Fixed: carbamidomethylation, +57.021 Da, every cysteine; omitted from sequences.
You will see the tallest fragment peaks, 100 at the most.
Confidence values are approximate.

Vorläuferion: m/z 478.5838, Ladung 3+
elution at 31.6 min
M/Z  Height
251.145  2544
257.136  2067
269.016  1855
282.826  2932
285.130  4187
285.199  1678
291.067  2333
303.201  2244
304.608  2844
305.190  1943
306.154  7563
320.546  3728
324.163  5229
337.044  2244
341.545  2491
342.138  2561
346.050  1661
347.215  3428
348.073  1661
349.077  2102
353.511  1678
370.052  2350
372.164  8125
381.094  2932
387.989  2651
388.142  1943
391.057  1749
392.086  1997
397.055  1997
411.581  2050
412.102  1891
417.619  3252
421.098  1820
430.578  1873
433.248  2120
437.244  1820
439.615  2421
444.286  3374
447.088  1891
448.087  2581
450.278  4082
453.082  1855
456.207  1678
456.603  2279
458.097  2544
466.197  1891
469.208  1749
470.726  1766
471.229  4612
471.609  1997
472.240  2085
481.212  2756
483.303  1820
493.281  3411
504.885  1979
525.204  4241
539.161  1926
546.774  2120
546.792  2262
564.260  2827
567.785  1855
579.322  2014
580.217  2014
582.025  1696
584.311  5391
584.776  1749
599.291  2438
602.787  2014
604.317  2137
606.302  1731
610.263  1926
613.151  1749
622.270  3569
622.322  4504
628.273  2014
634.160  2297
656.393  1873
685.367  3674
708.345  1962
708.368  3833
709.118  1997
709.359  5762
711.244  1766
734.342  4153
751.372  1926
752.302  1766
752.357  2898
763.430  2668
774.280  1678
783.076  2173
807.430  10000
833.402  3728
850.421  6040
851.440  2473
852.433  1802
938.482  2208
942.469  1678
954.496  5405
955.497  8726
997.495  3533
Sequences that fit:
- LVSHFVEEFK(+43.01)R (very low, 35%)
- something unlisted (medium, 65%)
Precursor neutral mass: 1432.730 Da
Peak assignments:
* 850.421 = y6+
* 584.311 = b5+
* 471.229 = b8++
* 622.322 = y4+
* 734.342 = y5-NH3+
* 833.402 = y6-NH3+
* 997.495 = y7+
* 493.281 = y3+
* 604.317 = y4-H2O+
* 602.787 = y9-NH3++
* 751.372 = y5+
* 567.785 = y8++
* 437.244 = b4+

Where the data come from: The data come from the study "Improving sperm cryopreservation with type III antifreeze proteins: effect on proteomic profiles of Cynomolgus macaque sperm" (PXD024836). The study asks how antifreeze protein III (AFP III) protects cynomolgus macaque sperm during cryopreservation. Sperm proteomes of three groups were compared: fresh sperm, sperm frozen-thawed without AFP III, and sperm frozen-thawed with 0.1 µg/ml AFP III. Experimental condition: organism: Macaca fascicularis; material: sperm. Enzyme: trypsin. Spectra from timsTOF Pro.